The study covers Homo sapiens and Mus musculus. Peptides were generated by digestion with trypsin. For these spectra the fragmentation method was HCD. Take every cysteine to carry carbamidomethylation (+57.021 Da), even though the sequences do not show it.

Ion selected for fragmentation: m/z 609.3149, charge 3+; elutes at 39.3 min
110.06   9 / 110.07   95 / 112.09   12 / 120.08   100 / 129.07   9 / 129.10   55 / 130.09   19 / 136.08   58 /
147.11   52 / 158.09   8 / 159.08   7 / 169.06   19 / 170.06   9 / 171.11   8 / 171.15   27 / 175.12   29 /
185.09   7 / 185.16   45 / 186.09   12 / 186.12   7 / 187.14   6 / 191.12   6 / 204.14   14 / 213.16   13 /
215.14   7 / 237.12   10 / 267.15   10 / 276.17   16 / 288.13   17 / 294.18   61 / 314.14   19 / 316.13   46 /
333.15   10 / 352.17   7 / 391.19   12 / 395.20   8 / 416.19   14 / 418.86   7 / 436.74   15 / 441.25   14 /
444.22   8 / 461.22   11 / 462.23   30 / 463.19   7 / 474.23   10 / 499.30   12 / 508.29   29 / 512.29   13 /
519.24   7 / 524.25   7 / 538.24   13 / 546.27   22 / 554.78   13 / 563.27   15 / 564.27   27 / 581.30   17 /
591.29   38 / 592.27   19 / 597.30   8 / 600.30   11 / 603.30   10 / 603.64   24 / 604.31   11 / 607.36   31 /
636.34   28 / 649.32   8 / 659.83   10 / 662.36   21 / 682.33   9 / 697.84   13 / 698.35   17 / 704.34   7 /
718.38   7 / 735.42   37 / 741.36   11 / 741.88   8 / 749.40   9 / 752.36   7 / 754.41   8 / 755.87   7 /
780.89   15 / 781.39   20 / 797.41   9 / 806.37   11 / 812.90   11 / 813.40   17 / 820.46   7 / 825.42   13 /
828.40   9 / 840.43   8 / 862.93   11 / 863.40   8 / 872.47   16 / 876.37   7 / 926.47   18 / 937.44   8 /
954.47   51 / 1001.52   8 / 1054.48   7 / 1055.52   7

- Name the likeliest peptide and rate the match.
  RTLQYYEHQVIGYR
Certainty: very high

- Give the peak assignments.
  175.12 (y1); 395.20 (y3); 508.29 (y4); 607.36 (y5); 735.42 (y6); 872.47 (y7); 436.74 (y7^2); 1001.52 (y8); 186.12 (b3^2); 499.30 (b4); 662.36 (b5); 825.42 (b6); 954.47 (b7); 546.27 (b8^2); 659.83 (b10^2); 158.09 (y1-NH3); 718.38 (y6-NH3); 937.44 (b7-NH3); 926.47 (a7); 603.30 (prec-H2O^3); 603.64 (prec-NH3^3); 110.07 (imm(H)); 112.09 (imm(R-NH3)); 136.08 (imm(Y))